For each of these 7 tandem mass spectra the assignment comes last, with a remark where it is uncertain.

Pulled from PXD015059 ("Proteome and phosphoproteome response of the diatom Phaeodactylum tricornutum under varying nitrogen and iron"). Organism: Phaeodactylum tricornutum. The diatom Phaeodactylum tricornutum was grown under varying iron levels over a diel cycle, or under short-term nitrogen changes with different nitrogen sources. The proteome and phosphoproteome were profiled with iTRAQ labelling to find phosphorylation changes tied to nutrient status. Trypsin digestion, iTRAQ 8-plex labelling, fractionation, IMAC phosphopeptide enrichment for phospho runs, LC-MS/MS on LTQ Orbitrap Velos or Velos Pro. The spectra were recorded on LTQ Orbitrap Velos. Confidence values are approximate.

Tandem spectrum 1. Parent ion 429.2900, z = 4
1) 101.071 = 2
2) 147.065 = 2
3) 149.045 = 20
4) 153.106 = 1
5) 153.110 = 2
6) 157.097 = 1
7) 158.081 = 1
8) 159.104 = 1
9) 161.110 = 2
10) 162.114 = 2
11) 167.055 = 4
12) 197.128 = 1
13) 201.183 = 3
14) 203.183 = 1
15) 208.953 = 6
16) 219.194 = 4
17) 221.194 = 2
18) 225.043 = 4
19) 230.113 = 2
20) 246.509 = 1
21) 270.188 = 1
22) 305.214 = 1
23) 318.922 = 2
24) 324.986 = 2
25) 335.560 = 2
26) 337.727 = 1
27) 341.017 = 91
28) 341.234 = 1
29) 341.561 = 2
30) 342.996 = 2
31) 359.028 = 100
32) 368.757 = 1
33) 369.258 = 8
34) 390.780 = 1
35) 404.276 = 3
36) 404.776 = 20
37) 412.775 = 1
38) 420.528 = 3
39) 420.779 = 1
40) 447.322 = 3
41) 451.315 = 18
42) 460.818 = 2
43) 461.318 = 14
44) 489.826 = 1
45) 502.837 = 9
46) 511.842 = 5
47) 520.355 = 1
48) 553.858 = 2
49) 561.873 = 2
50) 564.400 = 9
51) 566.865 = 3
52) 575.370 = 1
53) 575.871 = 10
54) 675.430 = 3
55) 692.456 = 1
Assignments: y1 +K(itraq8) at 451.315, y2 +L at 564.400, y3 +Q at 692.456, b1(2+) +(itraq8)-K(itraq8) at 369.258, b2(2+) +A at 404.776, b3(2+) +L at 461.318, b4(2+) +T at 511.842, b5(2+) +Q at 575.871, y3-NH3 at 675.430, b4-H2O(2+) at 502.837, b5-H2O(2+) at 566.865, Q immonium at 101.071, tag ion at 305.214
Assignment: (itraq8)-K(itraq8)ALTQLK(itraq8)
Probability: 99%
Competing matches: -
Share of listed intensity explained: 26%
Backbone bonds with an ion: 6 of 6

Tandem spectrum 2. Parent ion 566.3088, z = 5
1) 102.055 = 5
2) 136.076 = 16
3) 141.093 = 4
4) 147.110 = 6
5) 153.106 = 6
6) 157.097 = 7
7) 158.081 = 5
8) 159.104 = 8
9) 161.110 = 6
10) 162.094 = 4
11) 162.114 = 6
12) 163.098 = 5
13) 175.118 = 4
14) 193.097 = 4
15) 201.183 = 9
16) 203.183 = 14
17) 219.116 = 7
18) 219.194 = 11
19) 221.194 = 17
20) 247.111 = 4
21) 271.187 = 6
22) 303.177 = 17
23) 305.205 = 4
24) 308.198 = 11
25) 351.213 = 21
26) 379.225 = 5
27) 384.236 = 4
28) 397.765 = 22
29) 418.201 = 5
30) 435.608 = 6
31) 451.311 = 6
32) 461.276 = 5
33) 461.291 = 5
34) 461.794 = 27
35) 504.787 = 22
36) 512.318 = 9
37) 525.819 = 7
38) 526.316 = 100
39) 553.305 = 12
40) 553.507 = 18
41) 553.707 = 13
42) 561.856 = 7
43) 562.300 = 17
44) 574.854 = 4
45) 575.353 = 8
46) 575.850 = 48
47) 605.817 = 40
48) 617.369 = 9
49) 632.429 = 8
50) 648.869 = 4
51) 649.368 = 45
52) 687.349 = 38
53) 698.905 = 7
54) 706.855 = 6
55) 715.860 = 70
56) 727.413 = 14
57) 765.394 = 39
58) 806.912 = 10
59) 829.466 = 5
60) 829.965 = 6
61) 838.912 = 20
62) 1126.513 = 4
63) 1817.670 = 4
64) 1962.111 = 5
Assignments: y1 +R at 175.118, y3 +AG at 303.177, y4 +D at 418.201, y6(2+) +AK(itraq8) at 461.276, y7(2+) +S at 504.787, y8(2+) +D at 562.300, y9(2+) +S at 605.817, y10(2+) +Y at 687.349, y11(2+) +G at 715.860, y12(2+) +V at 765.394, y13(2+) +M(ox) at 838.912, b2(2+) +(itraq8)-GK(itraq8) at 397.765, b3(2+) +Q at 461.794, b4(2+) +E at 526.316, b5(2+) +V at 575.850, b6(2+) +M(ox) at 649.368, b7(2+) +V at 698.905, b8(2+) +G at 727.413, y8-H2O(2+) at 553.305, y11-H2O(2+) at 706.855, y13-CH4SO(2+) at 806.912, int VG at 157.097, int VM(ox)-CO at 219.116, int VM(ox) at 247.111, E immonium at 102.055, Y immonium at 136.076
Assignment: (itraq8)-GK(itraq8)QEVM(ox)VGYSDSAK(itraq8)DAGR as its M+1 isotope
Probability: 99%
Competing matches: -
Share of listed intensity explained: 68%
Backbone bonds with an ion: 14 of 17

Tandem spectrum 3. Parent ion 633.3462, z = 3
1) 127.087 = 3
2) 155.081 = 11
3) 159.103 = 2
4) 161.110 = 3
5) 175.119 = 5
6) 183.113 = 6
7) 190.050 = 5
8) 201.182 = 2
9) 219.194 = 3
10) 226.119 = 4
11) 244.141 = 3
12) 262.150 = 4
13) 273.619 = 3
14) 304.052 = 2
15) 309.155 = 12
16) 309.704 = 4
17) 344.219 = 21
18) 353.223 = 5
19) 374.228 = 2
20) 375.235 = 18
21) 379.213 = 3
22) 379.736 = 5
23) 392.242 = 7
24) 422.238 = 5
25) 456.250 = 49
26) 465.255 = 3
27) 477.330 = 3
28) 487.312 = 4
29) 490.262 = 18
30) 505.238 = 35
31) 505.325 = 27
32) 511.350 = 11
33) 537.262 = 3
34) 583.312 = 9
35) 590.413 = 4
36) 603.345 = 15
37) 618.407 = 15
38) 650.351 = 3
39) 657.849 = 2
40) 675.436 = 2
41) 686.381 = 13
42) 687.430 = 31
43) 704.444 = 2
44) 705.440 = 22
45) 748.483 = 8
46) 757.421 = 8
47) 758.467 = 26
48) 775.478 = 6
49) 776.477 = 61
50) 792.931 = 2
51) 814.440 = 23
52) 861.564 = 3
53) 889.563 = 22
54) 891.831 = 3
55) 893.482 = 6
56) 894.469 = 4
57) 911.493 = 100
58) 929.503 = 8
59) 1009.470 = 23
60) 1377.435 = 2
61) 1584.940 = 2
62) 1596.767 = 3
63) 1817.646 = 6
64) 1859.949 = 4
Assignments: y1 +R at 175.119, y2 +S at 262.150, y3 +L at 375.235, y4 +N(deam) at 490.262, y5 +I at 603.345, y9 at 1009.470, y9(2+) at 505.238, b1 +(itraq8)-S at 392.242, b2 +L at 505.325, b3 +L at 618.407, b4 +S at 705.440, b5 +A at 776.477, b6 +I at 889.563, y2-H2O at 244.141, y6-H3PO4 at 686.381, y7-H3PO4 at 757.421, y7-H3PO4(2+) at 379.213, y8-H3PO4 at 814.440, y9-H3PO4 at 911.493, y9-H3PO4(2+) at 456.250, b2-H2O at 487.312, b4-H2O at 687.430, b5-H2O at 758.467, a2 at 477.330, a3 at 590.413, a5 at 748.483, a6 at 861.564, int PG-CO at 127.087, int PG at 155.081, int PGA at 226.119
Assignment: (itraq8)-SLLSAIPGAT(ph)IN(deam)LSR
Probability: 90%
Competing matches: -
Share of listed intensity explained: 78%
Backbone bonds with an ion: 11 of 14

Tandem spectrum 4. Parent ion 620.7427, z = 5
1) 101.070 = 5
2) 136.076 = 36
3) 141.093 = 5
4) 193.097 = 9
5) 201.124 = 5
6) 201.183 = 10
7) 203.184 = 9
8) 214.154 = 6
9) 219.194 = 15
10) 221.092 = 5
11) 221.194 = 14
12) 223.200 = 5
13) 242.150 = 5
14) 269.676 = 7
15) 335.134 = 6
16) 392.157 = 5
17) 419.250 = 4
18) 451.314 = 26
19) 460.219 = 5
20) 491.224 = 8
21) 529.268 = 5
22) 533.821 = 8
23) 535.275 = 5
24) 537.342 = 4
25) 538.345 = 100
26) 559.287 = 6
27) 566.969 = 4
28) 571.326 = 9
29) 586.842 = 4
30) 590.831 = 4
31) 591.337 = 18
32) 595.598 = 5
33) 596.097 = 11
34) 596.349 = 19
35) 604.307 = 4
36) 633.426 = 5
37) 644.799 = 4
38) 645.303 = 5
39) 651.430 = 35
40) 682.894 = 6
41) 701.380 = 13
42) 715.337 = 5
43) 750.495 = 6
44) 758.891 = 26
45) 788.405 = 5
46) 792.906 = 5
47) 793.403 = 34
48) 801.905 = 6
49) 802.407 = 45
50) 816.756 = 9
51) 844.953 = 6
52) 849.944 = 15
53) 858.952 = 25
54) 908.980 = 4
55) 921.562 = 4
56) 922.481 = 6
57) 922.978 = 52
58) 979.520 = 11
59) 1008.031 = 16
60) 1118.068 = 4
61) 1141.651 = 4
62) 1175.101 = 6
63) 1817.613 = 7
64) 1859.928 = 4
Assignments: y1 +K(itraq8) at 451.314, y2 +S at 538.345, y2(2+) at 269.676, y3 +L at 651.430, y4 +V at 750.495, y6 +GN at 921.562, y8 +GY at 1141.651, y8(2+) at 571.326, b1 +(itraq8)-N at 419.250, b4(2+) +QSK(itraq8) at 533.821, b5(2+) +D at 591.337, b7(2+) +GY at 701.380, b8(2+) +D at 758.891, b9(2+) +S at 802.407, b10(2+) +I at 858.952, b11(2+) +Q at 922.978, b12(2+) +I at 979.520, b13(2+) +G at 1008.031, b15(2+) +YG at 1118.068, b16(2+) +N at 1175.101, y3-H2O at 633.426, y10-H2O(2+) at 682.894, y14-NH3(2+) at 922.481, b9-H2O(2+) at 793.403, b10-H2O(2+) at 849.944, int GY-CO at 193.097, int SI at 201.124, int IQ-CO at 214.154, int GY at 221.092, int IQ at 242.150, int YGN at 335.134, int GYGN at 392.157, Q immonium at 101.070, Y immonium at 136.076
Assignment: (itraq8)-NQSK(itraq8)DGYDSIQIGYGNVLSK(itraq8) as its M+1 isotope
Probability: 99%
Competing matches: -
Share of listed intensity explained: 74%
Backbone bonds with an ion: 16 of 19

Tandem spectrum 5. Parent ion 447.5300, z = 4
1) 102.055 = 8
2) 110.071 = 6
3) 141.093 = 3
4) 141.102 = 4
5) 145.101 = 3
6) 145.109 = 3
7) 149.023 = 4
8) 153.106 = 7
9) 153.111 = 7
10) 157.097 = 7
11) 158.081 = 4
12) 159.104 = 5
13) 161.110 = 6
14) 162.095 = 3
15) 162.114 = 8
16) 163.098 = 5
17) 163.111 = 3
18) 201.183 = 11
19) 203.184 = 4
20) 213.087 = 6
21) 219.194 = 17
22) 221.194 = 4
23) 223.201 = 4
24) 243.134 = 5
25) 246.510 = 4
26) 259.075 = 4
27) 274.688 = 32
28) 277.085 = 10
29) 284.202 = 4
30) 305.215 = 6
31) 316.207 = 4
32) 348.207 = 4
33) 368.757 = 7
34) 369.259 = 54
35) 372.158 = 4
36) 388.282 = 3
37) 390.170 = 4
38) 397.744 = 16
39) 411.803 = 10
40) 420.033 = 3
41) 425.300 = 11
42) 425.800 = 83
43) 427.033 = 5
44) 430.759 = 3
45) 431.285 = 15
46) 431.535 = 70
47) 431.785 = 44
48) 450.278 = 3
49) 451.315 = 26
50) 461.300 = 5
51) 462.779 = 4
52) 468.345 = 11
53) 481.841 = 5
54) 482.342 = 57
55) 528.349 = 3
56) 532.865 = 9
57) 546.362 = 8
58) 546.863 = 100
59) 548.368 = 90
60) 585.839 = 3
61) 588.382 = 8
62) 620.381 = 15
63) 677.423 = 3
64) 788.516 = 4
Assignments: y1 +K(itraq8) at 451.315, y2 +P at 548.368, y2(2+) at 274.688, y3(2+) +M(ox) at 348.207, b1(2+) +(itraq8)-K(itraq8) at 369.259, b2(2+) +L at 425.800, b3(2+) +L at 482.342, b4(2+) +E at 546.863, b5(2+) +M(ox) at 620.381, y3-CH4SO(2+) at 316.207, precursor-CH4SO(4+) at 431.535, int LE at 243.134, int EM(ox)-H2O at 259.075, int EM(ox) at 277.085, int LEM(ox)-H2O at 372.158, int LEM(ox) at 390.170, E immonium at 102.055, tag ion at 305.215, precursor-CH4SO(4+)+i at 431.785
Assignment: (itraq8)-K(itraq8)LLEM(ox)PK(itraq8)
Probability: 99%
Competing matches: -
Share of listed intensity explained: 70%
Backbone bonds with an ion: 6 of 6

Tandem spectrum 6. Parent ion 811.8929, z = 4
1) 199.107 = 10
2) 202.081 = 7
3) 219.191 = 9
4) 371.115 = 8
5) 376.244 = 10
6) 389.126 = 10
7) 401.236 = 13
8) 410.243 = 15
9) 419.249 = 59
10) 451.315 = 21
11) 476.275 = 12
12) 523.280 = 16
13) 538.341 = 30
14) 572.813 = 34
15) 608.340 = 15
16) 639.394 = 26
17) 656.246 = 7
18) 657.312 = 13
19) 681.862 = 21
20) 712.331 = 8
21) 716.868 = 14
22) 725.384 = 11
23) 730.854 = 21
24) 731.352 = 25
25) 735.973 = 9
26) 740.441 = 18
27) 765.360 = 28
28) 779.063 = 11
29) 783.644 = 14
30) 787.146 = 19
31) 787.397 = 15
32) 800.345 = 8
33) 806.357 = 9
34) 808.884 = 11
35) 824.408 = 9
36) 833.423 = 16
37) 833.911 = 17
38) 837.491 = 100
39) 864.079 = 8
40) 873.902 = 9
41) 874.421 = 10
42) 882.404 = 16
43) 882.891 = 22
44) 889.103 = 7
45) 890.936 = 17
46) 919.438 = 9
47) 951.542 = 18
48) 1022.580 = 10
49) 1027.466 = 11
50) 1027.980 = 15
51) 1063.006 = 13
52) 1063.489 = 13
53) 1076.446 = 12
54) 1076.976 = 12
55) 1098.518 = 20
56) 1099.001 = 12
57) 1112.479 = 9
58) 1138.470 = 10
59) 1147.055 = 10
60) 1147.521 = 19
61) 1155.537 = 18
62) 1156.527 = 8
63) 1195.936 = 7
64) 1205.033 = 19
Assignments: no assignments
Assignment: no confident match

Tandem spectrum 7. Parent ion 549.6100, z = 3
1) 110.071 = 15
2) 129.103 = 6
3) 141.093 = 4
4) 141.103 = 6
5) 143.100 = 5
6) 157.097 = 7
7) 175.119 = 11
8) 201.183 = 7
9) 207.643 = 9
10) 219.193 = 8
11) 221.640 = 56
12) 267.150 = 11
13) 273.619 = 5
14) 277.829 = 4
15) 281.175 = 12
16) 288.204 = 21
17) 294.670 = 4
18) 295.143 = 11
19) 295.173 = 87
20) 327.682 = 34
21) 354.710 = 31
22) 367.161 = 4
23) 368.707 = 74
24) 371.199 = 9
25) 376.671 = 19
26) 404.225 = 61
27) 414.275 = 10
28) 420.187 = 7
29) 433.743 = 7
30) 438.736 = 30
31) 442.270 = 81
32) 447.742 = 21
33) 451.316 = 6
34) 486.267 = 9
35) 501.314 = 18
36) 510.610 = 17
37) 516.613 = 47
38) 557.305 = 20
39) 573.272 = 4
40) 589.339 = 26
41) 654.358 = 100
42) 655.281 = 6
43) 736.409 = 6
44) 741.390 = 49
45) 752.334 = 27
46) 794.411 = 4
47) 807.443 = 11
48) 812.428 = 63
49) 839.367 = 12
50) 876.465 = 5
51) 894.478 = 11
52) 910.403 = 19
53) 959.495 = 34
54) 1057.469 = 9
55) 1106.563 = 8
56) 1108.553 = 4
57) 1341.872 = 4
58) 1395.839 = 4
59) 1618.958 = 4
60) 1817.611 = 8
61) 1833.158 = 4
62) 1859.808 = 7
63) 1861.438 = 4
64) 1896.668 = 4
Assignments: y1 +R at 175.119, y2 +I at 288.204, y5 +AES(ph) at 655.281, y6 +P at 752.334, y6(2+) at 376.671, y7 +S at 839.367, y7(2+) at 420.187, y8 +A at 910.403, y9 +F at 1057.469, b1 +(itraq8)-H at 442.270, b1(2+) at 221.640, b2 +F at 589.339, b2(2+) at 295.173, b3 +F at 736.409, b3(2+) at 368.707, b4 +A at 807.443, b4(2+) at 404.225, b5 +S at 894.478, b5(2+) at 447.742, y4-H3PO4 at 486.267, y5-H3PO4 at 557.305, y6-H3PO4 at 654.358, y6-H3PO4(2+) at 327.682, y7-H3PO4 at 741.390, y7-H3PO4(2+) at 371.199, y8-H3PO4 at 812.428, y9-H3PO4 at 959.495, y10-H3PO4 at 1106.563, b5-H2O at 876.465, b5-H2O(2+) at 438.736, a1 at 414.275, precursor-H3PO4(3+) at 516.613, int FF-CO at 267.150, int FF at 295.143, H immonium at 110.071
Assignment: (itraq8)-HFFASPAES(ph)IR as its M+1 isotope
Probability: 99%
Competing matches: -
Share of listed intensity explained: 83%
Backbone bonds with an ion: 8 of 10